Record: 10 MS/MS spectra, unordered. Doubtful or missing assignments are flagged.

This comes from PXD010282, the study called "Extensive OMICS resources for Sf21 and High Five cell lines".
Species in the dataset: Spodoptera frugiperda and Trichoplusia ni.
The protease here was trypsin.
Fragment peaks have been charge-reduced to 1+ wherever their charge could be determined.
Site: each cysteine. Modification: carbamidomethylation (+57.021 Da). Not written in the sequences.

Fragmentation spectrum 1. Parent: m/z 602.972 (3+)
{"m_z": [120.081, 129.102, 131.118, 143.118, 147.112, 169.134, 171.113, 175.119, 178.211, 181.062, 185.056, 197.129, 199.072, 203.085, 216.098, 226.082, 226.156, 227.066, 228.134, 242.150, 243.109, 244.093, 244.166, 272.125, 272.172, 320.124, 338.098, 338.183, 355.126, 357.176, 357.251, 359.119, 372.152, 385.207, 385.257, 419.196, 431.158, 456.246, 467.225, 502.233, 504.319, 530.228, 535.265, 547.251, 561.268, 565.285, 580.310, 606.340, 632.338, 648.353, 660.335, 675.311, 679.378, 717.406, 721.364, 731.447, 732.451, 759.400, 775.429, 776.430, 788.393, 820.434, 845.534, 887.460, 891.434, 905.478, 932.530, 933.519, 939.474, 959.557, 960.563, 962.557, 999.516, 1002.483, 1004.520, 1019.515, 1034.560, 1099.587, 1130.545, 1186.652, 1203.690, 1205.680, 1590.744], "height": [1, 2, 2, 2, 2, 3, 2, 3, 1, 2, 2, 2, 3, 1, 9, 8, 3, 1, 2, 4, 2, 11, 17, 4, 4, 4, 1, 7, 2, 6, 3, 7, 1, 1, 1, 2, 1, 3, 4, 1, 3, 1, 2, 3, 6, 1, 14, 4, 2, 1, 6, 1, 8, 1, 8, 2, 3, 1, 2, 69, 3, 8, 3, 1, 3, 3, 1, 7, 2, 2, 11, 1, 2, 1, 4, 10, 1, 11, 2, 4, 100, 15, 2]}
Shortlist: {"IQDFGVQNEPVLEYR": 0.99}
Molecular formula: C81H123N21O26
Backbone bonds with an ion: 12 of 14
Matched peaks: 120.081 imm. F, 175.119 y1+, 242.150 b2+, 320.124 internal DFG, 338.183 y2+, 357.176 b3+, 372.152 internal QNE, 419.196 internal DFGV, 467.225 y3+, 561.268 b5+, 565.285 y9-H2O++, 580.310 y4+, 632.338 a6+, 660.335 b6+, 679.378 y5+, 759.400 y6-NH3+, 776.430 y6+, 788.393 b7+, 887.460 y7-H2O+, 905.478 y7+, 1002.483 y8-NH3+, 1019.515 y8+, 1130.545 y9-NH3+

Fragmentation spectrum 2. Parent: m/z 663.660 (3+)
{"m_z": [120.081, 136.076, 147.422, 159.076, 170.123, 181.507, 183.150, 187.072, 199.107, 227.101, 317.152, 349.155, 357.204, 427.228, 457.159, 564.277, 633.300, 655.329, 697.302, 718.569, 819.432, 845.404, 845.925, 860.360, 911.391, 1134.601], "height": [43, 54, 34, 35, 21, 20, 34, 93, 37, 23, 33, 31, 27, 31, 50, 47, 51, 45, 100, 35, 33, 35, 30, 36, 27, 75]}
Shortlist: {"GELPEDDVTTLLHVYCK": 0.90}
Molecular formula: C87H137N21O30S
Backbone bonds with an ion: 4 of 16
Matched peaks: 136.076 imm. Y, 159.076 a2+, 187.072 b2+, 457.159 internal PEDD, 819.432 y6+, 845.404 y14++, 1134.601 y9+

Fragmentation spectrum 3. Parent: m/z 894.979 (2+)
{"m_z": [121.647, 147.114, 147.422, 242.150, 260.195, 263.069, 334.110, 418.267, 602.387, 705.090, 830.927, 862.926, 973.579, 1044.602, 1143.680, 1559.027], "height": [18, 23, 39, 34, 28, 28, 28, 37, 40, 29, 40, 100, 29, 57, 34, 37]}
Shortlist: {"IQAM(+15.99)DAVASNAVALGLTK": 0.90}
Molecular formula: C76H133N21O26S
Backbone bonds with an ion: 7 of 17
Matched peaks: 147.114 y1+, 242.150 b2+, 263.069 internal M(+15.99)D, 334.110 internal AM(+15.99)D, 418.267 y4+, 602.387 y6+, 973.579 y10+, 1044.602 y11+, 1143.680 y12+

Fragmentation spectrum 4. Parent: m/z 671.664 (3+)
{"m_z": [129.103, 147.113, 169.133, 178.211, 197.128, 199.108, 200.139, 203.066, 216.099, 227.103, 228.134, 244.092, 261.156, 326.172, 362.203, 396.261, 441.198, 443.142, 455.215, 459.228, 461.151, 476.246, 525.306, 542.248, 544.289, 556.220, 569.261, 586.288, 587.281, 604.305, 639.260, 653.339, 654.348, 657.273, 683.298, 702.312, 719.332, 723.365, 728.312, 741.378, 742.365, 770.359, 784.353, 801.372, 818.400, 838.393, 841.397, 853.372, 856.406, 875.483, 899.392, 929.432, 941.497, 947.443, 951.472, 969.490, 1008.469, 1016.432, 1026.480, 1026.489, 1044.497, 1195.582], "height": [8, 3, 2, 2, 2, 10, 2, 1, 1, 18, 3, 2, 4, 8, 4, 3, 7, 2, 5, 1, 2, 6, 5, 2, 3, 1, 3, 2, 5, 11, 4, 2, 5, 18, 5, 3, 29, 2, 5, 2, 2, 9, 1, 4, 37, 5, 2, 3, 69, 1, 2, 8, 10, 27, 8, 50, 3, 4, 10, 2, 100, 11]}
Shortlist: {"KAPVEESDLPEVDQNTNK": 0.99}
Molecular formula: C84H137N23O34
Backbone bonds with an ion: 15 of 17
Matched peaks: 129.103 y1-H2O+, 147.113 y1+, 169.133 internal PV-CO, 197.128 internal PV, 199.108 internal PE-CO, 200.139 b2+, 203.066 internal SD, 216.099 internal NT, 227.103 internal PE, 244.092 internal DQ, 261.156 y2+, 326.172 internal PVE, 362.203 y3+, 396.261 b4+, 441.198 internal PEVD, 455.215 internal PVEE, 461.151 internal EESD, 476.246 y4+, 525.306 b5+, 542.248 internal PVEES, 569.261 internal PEVDQ, 587.281 y5-NH3+, 604.305 y5+, 654.348 b6+, 657.273 internal PVEESD, 683.298 internal PEVDQN, 702.312 y6-NH3+, 719.332 y6+, 723.365 b7-H2O+, 741.378 b7+, 801.372 y7-NH3+, 818.400 y7+, 838.393 b8-H2O+, 856.406 b8+, 929.432 y8-H2O+, 941.497 a9+, 947.443 y8+, 951.472 b9-H2O+, 969.490 b9+, 1026.489 y9-H2O+, 1044.497 y9+, 1195.582 b11+

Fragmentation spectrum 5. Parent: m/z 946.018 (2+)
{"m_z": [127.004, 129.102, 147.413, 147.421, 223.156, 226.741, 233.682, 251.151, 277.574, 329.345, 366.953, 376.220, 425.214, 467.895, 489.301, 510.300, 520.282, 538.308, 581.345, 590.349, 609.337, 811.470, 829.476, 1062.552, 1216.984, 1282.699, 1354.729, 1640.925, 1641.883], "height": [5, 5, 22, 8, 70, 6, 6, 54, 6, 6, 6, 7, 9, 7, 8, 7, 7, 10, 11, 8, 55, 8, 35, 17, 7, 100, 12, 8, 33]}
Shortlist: {"HISSLAPVEQPAATIQTK": 0.90}
Molecular formula: C83H139N23O27
Backbone bonds with an ion: 7 of 17
Matched peaks: 129.102 y1-H2O+, 223.156 a2+, 251.151 b2+, 376.220 y3+, 425.214 b4+, 489.301 y4+, 520.282 b5-H2O+, 590.349 y5+, 609.337 b6+, 811.470 y8-H2O+, 829.476 y8+, 1062.552 b10+, 1282.699 y12+

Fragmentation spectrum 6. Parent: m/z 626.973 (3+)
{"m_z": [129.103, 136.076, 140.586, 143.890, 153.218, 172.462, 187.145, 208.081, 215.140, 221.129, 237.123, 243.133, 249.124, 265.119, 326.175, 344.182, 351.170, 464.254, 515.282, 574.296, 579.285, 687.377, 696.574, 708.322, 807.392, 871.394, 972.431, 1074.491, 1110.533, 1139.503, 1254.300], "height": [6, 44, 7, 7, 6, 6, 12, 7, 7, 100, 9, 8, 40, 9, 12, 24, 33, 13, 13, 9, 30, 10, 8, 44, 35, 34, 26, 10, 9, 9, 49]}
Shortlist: {"TFIETITTTYEDLGM(+15.99)K": 0.90}
Molecular formula: C83H131N17O30S
Backbone bonds with an ion: 7 of 15
Matched peaks: 129.103 y1-H2O+, 136.076 imm. Y, 187.145 internal TI-CO, 215.140 internal TI, 221.129 a2+, 237.123 internal TY-CO, 243.133 internal IE, 249.124 b2+, 265.119 internal TY, 344.182 internal IET, 351.170 y3+, 464.254 y4+, 515.282 y5-CH4SO+, 574.296 b5-H2O+, 579.285 y5+, 687.377 b6-H2O+, 708.322 y6+, 807.392 y14-NH3++, 871.394 y7+, 972.431 y8+, 1110.533 y10-CH4SO+

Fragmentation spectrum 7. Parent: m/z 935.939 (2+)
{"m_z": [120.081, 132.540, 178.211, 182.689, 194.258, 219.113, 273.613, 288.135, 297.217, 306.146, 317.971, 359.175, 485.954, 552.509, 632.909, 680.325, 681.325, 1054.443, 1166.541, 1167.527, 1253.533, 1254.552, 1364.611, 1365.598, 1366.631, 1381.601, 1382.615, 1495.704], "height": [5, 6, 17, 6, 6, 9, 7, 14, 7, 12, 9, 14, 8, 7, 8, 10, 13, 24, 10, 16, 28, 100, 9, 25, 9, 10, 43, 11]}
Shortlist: {"AFSALQSLEEDLCTMR": 0.90}
Molecular formula: C78H127N21O28S2
Backbone bonds with an ion: 6 of 15
Matched peaks: 120.081 imm. F, 219.113 b2+, 288.135 b3-H2O+, 306.146 b3+, 359.175 b4-H2O+, 680.325 y5+, 1166.541 y9+, 1253.533 y10+, 1381.601 y11+

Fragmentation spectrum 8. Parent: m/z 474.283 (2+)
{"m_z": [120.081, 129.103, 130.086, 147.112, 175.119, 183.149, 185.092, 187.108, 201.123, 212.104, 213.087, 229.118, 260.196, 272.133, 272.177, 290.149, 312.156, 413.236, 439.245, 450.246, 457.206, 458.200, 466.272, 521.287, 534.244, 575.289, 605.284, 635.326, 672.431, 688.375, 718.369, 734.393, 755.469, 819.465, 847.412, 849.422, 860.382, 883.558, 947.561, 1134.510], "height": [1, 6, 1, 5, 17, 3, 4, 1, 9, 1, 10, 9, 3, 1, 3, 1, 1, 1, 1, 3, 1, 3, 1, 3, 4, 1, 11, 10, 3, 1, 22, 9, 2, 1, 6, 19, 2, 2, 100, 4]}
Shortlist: {"KM(+15.99)IEGILK": 0.90}
Molecular formula: C42H78N10O12S
Backbone bonds with an ion: 5 of 7
Matched peaks: 129.103 y1-H2O+, 130.086 y1-NH3+, 147.112 y1+, 260.196 y2+, 575.289 b5+, 672.431 y6+, 688.375 b6+, 755.469 y7-CH4SO+, 819.465 y7+, 947.561 precursor+

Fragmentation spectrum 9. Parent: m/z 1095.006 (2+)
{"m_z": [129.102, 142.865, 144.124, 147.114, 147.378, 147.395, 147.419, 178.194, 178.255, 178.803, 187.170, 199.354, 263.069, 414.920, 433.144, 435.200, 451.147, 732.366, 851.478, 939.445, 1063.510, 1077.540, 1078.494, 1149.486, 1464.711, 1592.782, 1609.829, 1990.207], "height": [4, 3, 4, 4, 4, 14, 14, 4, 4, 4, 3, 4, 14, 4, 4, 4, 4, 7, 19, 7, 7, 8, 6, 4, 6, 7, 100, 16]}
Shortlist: {"M(+15.99)DSTEPPYSESRFEEIKK": 0.60}
Matched peaks: 129.102 y1-H2O+, 147.114 y1+, 263.069 b2+, 433.144 b4-H2O+, 451.147 b4+, 1592.782 y13-NH3+, 1609.829 y13+

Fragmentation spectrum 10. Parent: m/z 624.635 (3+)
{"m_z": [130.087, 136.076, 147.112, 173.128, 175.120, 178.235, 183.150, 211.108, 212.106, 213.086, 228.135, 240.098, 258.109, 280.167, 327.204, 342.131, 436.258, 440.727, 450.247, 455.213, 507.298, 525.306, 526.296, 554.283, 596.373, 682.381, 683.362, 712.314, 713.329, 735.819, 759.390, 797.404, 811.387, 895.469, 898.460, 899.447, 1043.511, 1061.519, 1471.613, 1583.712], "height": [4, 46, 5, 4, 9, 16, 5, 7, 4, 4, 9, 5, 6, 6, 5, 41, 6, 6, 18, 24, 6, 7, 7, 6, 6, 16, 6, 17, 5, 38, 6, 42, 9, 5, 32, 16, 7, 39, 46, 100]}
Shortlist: {"EQPDELVYTDSSTFLK": 0.90}
Molecular formula: C83H126N18O31
Backbone bonds with an ion: 7 of 15
Matched peaks: 130.087 y1-NH3+, 136.076 imm. Y, 147.112 y1+, 240.098 b2-H2O+, 258.109 b2+, 342.131 internal PDE, 440.727 y8-H2O++, 455.213 internal PDEL, 554.283 internal PDELV, 682.381 y6+, 712.314 b6+, 797.404 y7+, 811.387 b7+, 898.460 y8+, 1043.511 y9-H2O+, 1061.519 y9+